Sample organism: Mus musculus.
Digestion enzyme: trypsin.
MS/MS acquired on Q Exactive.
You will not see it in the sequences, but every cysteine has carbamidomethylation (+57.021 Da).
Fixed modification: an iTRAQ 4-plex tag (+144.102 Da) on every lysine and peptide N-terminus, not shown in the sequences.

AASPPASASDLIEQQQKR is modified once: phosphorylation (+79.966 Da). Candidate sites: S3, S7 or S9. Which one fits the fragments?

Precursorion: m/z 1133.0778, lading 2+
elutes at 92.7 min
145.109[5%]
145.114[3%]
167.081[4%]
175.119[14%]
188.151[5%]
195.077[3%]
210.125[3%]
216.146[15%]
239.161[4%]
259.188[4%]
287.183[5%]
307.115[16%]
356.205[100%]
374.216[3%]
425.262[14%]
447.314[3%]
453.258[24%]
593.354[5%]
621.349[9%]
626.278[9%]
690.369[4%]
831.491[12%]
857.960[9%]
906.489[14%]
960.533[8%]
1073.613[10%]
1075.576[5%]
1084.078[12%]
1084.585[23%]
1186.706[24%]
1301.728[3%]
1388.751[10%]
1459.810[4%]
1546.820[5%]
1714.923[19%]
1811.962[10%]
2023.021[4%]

A modification at S3 accounts for y(15)++ at 906.489, y(14) at 1714.923 and y(15) at 1811.962, whereas one at S7 does not. y(15)++ at 906.489, y(10) at 1388.751 and y(14) at 1714.923 can be matched with the modification on S3, but not with it on S9. The site is S3: AAS[Phospho]PPASASDLIEQQQKR.

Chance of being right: 99%
Identified fragments: 145.109 -> whole tag, 175.119 -> y(1), 188.151 -> a(1), 216.146 -> b(1), 259.188 -> a(2), 287.183 -> b(2), 356.205 -> b(3)-H3PO4, 447.314 -> y(2), 453.258 -> b(4)-H3PO4, 621.349 -> b(6)-H3PO4, 831.491 -> y(5), 857.960 -> y(14)++, 906.489 -> y(15)++, 960.533 -> y(6), 1073.613 -> y(7), 1084.078 -> p-H3PO4++, 1084.585 -> p-H3PO4++ isotope, 1186.706 -> y(8), 1301.728 -> y(9), 1388.751 -> y(10), 1459.810 -> y(11), 1546.820 -> y(12), 1714.923 -> y(14), 1811.962 -> y(15)